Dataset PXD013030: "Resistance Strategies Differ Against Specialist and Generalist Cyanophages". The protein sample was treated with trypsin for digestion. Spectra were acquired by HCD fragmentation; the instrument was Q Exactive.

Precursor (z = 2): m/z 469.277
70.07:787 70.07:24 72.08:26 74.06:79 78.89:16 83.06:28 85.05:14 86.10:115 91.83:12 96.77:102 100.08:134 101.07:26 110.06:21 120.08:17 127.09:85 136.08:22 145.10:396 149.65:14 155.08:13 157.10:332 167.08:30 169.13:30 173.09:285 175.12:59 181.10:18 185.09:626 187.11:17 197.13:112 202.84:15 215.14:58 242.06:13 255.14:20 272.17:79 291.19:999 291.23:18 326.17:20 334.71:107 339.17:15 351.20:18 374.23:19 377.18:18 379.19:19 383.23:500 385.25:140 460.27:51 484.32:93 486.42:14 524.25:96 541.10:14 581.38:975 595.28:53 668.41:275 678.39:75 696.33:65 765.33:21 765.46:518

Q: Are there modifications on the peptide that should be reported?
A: No, there is none to report.

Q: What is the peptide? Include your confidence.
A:
#1 ATPSPVLPR (confidence 99%)

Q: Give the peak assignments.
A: 175.12 [y1] | 272.17 [y2] | 385.25 [y3] | 484.32 [y4] | 581.38 [y5] | 291.19 [y5 2+] | 668.41 [y6] | 334.71 [y6 2+] | 765.46 [y7] | 383.23 [y7 2+] | 173.09 [b2] | 255.14 [y2-NH3] | 374.23 [y7-H2O 2+] | 155.08 [b2-H2O] | 339.17 [b4-H2O] | 145.10 [a2] | 460.27 [prec-H2O 2+] | 157.10 [internal PS-CO] | 167.08 [internal PS-H2O] | 169.13 [internal PV-CO] | 185.09 [internal PS] | 197.13 [internal PV] | 70.07 [P immonium] | 72.08 [V immonium] | 74.06 [T immonium] | 86.10 [L/I immonium]

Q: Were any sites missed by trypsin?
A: It has none.